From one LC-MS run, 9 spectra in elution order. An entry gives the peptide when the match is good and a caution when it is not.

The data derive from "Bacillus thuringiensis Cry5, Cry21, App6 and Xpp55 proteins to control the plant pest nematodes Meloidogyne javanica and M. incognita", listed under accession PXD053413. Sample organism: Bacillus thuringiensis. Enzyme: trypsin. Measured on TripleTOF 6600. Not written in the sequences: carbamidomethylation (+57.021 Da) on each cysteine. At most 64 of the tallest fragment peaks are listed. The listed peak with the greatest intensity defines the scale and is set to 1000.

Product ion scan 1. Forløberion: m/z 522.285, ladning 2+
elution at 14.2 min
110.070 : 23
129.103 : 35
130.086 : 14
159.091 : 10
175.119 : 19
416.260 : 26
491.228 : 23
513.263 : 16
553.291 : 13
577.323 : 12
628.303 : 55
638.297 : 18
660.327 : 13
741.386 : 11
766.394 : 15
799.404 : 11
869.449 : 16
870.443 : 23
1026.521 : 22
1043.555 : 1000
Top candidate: GVAREDIQR
Conf.: 0.99
Competing matches: none
Mods: none | Theoretical neutral mass: 1042.5520 Da | Share of listed intensity explained: 88% | Measured neutral mass: 1042.555 Da
Peak labels: 129.10 a2; 175.12 y1; 416.26 y3; 628.30 b6; 660.33 y5; 741.39 b7; 799.40 y6-17; 869.45 b8; 870.44 y7-17; 1043.56 precursor

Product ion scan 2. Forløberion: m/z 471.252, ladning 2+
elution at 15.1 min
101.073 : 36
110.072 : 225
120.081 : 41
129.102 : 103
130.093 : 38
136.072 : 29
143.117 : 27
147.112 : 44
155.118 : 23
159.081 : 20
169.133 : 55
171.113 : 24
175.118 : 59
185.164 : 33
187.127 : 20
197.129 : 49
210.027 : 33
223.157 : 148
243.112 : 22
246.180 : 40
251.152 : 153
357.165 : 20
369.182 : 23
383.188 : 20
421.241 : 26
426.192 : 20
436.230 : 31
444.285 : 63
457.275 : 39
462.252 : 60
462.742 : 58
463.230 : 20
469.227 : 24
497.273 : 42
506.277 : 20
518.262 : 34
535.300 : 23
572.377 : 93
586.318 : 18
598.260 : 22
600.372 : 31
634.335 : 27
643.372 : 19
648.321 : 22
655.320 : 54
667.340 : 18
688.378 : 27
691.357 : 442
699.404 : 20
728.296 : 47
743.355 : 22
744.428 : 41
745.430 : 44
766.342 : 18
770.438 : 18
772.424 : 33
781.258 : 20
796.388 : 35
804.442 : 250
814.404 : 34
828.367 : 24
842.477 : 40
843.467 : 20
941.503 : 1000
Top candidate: HLGQVMTR
Conf.: 0.99
Competing matches: none
Mods: none | Theoretical neutral mass: 940.4913 Da | Share of listed intensity explained: 60% | Measured neutral mass: 940.489 Da
Peak labels: 101.07 imm. Q; 110.07 imm. H; 175.12 y1; 223.16 a2; 251.15 b2; 436.23 b4; 462.25 precursor-18^2; 462.74 precursor-17^2; 506.28 y4; 535.30 b5; 634.34 y5; 691.36 y6; 804.44 y7; 941.50 precursor

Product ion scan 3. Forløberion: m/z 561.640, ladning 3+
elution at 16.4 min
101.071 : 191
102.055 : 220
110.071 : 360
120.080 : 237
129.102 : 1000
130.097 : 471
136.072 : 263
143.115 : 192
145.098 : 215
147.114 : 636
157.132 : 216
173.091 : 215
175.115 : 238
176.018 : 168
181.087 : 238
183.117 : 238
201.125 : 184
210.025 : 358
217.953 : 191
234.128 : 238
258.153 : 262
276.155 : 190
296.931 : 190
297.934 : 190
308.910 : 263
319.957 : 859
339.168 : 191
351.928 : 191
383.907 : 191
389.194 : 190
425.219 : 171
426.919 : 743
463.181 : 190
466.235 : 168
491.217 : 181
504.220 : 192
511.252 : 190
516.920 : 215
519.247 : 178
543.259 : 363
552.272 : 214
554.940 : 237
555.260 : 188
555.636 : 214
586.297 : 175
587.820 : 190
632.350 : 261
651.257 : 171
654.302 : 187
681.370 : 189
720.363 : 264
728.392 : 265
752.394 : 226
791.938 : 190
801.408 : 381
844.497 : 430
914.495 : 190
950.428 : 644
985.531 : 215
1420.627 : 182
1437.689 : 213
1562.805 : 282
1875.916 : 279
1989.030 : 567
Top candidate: QVLTQQALNEGKPEK
Conf.: 0.90
Competing matches: none
Mods: none | Theoretical neutral mass: 1681.8999 Da | Share of listed intensity explained: 21% | Measured neutral mass: 1681.898 Da
Peak labels: 101.07 a1; 102.06 imm. E; 129.10 y1-18; 147.11 y1; 276.16 y2; 555.64 precursor-18^3; 728.39 y13^2; 752.39 b7-17; 801.41 y7; 914.50 y8; 985.53 y9

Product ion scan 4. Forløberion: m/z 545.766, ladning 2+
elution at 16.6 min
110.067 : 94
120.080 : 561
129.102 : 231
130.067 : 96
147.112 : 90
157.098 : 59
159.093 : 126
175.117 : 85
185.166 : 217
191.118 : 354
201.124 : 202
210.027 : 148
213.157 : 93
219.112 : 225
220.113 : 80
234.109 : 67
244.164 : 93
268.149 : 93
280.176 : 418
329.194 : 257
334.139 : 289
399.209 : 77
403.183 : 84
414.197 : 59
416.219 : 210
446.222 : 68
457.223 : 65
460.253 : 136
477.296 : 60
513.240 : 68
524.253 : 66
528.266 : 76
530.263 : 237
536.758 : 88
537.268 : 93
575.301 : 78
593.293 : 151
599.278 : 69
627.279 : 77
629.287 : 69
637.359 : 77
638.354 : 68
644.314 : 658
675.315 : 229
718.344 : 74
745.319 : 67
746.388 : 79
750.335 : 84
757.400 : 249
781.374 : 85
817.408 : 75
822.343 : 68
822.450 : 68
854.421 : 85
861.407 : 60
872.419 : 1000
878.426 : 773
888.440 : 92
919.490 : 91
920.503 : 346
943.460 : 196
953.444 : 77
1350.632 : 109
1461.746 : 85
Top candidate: FADLNNSPGR
Conf.: 0.99
Competing matches: none
Mods: none | Theoretical neutral mass: 1089.5203 Da | Share of listed intensity explained: 48% | Measured neutral mass: 1089.517 Da
Peak labels: 120.08 imm. F; 175.12 y1; 191.12 a2; 219.11 b2; 220.11 b2 13C; 329.19 y3; 334.14 b3; 414.20 int. ADLN; 416.22 y4; 513.24 y5-17; 530.26 y5; 536.76 precursor-18^2; 627.28 y6-17; 644.31 y6; 675.32 b6; 745.32 b7-17; 757.40 y7; 854.42 y8-18; 872.42 y8; 943.46 y9

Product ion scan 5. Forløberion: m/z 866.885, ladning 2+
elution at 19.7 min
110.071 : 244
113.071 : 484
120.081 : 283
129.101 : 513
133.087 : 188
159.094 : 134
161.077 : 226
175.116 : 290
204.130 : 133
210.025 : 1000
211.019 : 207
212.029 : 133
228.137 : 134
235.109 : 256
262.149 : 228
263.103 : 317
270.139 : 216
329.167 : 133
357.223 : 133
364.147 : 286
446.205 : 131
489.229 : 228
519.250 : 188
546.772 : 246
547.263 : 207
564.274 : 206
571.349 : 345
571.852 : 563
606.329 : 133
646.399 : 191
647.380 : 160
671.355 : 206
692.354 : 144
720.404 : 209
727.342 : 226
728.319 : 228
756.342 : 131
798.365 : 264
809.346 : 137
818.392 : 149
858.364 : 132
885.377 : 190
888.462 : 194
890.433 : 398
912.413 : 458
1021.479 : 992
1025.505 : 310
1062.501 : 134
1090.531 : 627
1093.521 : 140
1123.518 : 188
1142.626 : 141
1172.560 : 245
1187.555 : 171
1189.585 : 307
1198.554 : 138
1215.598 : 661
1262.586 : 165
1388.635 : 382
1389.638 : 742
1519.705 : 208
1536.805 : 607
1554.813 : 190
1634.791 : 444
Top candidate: not identified
Measured neutral mass: 1731.755 Da

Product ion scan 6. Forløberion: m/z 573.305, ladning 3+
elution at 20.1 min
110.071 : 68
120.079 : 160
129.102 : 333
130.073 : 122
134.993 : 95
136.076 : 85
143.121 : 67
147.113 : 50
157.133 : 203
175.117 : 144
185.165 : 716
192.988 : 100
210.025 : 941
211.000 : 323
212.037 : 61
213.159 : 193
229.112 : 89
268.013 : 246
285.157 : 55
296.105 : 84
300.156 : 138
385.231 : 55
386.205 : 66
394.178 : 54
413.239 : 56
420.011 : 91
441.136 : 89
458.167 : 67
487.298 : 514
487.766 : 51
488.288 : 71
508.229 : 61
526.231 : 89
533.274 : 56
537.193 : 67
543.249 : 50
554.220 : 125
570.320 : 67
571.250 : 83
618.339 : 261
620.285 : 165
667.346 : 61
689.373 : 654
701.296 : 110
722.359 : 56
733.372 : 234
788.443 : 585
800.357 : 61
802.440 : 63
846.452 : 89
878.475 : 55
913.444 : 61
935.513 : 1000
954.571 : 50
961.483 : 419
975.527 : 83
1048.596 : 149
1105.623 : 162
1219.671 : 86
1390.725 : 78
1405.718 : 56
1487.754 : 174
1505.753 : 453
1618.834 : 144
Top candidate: VIDGNNGLFVAMPSKR
Conf.: 0.99
Competing matches: none
Mods: none | Theoretical neutral mass: 1716.8981 Da | Share of listed intensity explained: 49% | Measured neutral mass: 1716.893 Da
Peak labels: 120.08 imm. F; 175.12 y1; 185.17 a2; 213.16 b2; 285.16 int. NGL; 487.30 y4; 618.34 y5; 689.37 y6; 788.44 y7; 913.44 b9-17; 935.51 y8; 1048.60 y9; 1105.62 y10; 1219.67 y11; 1390.73 y13; 1487.75 y14-18; 1505.75 y14; 1618.83 y15

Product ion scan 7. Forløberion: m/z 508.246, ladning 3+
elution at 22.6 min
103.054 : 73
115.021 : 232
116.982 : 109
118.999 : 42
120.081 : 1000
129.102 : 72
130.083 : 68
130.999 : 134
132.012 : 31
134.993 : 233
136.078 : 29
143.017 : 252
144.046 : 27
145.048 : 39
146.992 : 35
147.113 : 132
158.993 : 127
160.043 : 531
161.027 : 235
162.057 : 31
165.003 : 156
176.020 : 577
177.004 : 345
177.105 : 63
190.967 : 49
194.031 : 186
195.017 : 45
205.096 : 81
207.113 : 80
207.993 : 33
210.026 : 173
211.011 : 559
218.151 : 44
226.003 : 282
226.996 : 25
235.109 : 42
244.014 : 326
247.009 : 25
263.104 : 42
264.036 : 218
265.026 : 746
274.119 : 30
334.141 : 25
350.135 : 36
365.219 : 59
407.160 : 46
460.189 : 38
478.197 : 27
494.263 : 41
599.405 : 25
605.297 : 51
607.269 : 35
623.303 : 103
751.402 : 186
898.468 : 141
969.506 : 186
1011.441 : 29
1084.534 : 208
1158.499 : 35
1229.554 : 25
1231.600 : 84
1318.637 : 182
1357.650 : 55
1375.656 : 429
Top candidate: FGSFDAFKEEFAK
Conf.: 0.99
Competing matches: none
Mods: none | Theoretical neutral mass: 1521.7140 Da | Share of listed intensity explained: 34% | Measured neutral mass: 1521.716 Da
Peak labels: 120.08 imm. F; 129.10 y1-18; 147.11 y1; 177.11 a2; 205.10 b2; 218.15 y2; 274.12 b3-18; 334.14 int. FDA; 350.14 int. SFD; 365.22 y3; 494.26 y4; 605.30 y5-18; 623.30 y5; 751.40 y6; 898.47 y7; 969.51 y8; 1084.53 y9; 1158.50 b10; 1231.60 y10; 1318.64 y11; 1357.65 y12-18; 1375.66 y12

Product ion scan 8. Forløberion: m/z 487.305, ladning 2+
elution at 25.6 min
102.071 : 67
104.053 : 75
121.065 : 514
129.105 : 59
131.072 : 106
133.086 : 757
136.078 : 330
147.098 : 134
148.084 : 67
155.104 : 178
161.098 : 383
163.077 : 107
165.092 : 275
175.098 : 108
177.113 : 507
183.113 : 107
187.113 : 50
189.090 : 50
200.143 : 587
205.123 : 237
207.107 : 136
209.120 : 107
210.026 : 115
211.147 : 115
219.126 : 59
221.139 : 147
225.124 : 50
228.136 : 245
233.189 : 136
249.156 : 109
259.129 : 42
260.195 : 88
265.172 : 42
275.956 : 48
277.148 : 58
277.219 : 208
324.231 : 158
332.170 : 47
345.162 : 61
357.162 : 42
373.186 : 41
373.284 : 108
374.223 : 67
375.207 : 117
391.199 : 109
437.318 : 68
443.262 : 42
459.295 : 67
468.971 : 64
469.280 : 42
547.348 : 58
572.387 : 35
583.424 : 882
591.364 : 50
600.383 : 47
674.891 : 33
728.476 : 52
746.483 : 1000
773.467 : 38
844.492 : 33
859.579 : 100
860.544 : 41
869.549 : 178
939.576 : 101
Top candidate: NLYPLIIK
Conf.: 0.90
Competing matches: none
Mods: none | Theoretical neutral mass: 972.6008 Da | Share of listed intensity explained: 37% | Measured neutral mass: 972.595 Da
Peak labels: 136.08 imm. Y; 200.14 a2; 228.14 b2; 260.20 y2; 324.23 int. PLI; 373.19 b3-18; 373.28 y3; 391.20 b3; 437.32 int. PLII; 583.42 y5; 746.48 y6; 859.58 y7

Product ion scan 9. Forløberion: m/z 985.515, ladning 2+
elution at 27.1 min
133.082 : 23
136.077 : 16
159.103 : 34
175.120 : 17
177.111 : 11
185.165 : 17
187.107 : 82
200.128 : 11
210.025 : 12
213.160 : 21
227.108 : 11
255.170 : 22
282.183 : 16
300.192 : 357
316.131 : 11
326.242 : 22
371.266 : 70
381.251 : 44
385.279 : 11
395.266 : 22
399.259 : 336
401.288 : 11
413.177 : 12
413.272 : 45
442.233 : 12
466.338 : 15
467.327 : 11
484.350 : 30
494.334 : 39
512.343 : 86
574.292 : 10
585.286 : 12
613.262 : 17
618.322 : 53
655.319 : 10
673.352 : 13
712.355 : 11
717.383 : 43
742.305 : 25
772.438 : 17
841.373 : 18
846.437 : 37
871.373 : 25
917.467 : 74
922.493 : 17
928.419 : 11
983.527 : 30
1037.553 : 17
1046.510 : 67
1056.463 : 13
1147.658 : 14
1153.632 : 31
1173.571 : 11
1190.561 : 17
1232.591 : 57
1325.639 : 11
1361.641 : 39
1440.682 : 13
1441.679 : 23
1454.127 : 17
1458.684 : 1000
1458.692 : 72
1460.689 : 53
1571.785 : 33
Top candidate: SVLVIPEWEAEVSQEVR
Conf.: 0.50
Competing matches: SVLVLPEWEAEVSQEVR (prob. 0.50)
The I/L forms fit the peaks equally well.
Measured neutral mass: 1969.015 Da
Peak labels, taking the likeliest candidate: 175.12 y1; 185.17 int. VL-28; 187.11 b2; 213.16 int. VL; 282.18 b3-18; 300.19 b3; 316.13 int. EW; 326.24 int. LVI; 371.27 a4; 381.25 b4-18; 399.26 b4; 484.35 a5; 494.33 b5-18; 512.34 b5; 613.26 int. PEWEA; 618.32 y5; 717.38 y6; 742.31 int. PEWEAE; 846.44 y7; 917.47 y8; 1046.51 y9; 1232.59 y10; 1361.64 y11; 1440.68 y12-18; 1441.68 y12-17; 1458.68 y12; 1571.79 y13